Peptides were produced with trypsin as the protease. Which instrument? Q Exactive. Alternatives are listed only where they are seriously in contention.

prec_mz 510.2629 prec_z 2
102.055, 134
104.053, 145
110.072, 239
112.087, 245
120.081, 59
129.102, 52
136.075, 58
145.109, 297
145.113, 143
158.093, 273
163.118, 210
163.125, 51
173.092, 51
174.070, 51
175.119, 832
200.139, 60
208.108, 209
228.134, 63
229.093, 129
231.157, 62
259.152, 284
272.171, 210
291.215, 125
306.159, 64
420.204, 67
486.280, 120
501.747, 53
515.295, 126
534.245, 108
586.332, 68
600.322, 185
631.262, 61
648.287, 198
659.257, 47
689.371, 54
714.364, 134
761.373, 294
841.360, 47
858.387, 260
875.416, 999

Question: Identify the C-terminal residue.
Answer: R (arginine).

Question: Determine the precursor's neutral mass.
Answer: It comes to 1018.511 Da, via (m/z − 1.00728) × 2.

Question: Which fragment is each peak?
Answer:
104.053 M immonium
112.087 R-17 immonium
145.109 whole tag
158.093 y_1-17
175.119 y_1
200.139 int. LN-28
228.134 int. LN
229.093 int. NN
231.157 a_1
259.152 b_1
306.159 y_2
420.204 y_3
486.280 b_3
501.747 prec-17(2+)
534.245 y_4
600.322 b_4
631.262 y_5-17
648.287 y_5
714.364 b_5
761.373 y_6

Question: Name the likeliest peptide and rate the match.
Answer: {"(+144.10)-NLNNNMR": "99%"}

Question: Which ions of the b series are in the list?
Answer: b1, b3, b4 and b5.

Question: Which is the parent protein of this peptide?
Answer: Anthrax toxin receptor 1 (Antxr1, Q9CZ52), residues 430 to 436.

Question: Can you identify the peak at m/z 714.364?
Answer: The peak at m/z 714.364 comes from b_5, that is, the first 5 residues (NLNNN), charge 1+.